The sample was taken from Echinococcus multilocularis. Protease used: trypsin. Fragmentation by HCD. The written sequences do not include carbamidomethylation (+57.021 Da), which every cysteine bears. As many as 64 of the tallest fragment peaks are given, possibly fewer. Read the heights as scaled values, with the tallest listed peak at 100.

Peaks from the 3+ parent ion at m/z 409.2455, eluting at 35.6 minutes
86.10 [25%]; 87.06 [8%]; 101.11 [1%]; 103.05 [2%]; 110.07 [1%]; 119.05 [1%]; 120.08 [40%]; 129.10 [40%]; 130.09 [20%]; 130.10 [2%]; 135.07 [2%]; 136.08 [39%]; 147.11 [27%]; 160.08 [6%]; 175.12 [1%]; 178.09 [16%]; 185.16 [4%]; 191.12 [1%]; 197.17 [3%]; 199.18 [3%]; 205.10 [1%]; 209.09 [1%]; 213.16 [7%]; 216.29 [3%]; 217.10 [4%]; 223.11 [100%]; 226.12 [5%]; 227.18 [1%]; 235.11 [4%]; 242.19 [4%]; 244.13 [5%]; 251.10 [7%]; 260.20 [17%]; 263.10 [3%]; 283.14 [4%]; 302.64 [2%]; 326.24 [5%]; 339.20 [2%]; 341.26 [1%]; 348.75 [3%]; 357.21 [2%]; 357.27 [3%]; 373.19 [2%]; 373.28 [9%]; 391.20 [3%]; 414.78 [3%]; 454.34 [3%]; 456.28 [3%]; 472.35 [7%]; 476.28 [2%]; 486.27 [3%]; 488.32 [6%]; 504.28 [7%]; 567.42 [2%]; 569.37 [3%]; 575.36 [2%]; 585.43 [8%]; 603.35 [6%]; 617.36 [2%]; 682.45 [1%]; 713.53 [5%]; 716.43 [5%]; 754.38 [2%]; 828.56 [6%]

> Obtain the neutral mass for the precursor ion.
1224.715 Da = 3 × (m/z − 1.00728).

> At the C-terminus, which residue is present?
Lysine, i.e. K.

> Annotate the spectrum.
y1	147.11
y2	260.20
y3	373.28
y4	472.35
y5	585.43
y6	713.53
y6 2+	357.27
y7	828.56
y7 2+	414.78
y8 2+	488.32
b2	251.10
b6	754.38
y1-H2O	129.10
y1-NH3	130.09
y2-H2O	242.19
y4-H2O	454.34
y6-NH3 2+	348.75
a2	223.11
internal-LV-CO	185.16
internal-IL-CO	199.18
internal-LV	213.16
internal-IL	227.18
internal-FD-CO	235.11
internal-DK	244.13
internal-FD	263.10
internal-LVI	326.24
internal-KLV	341.26
internal-DKL	357.21
internal-FDK	391.20
internal-DKLV	456.28
internal-FDKL	504.28
imm L/I	86.10
imm K	101.11
imm F	120.08
imm Y	136.08
y1-H2O isotope	130.10

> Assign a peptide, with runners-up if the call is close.
1) SYFDKLVILK	high, 99%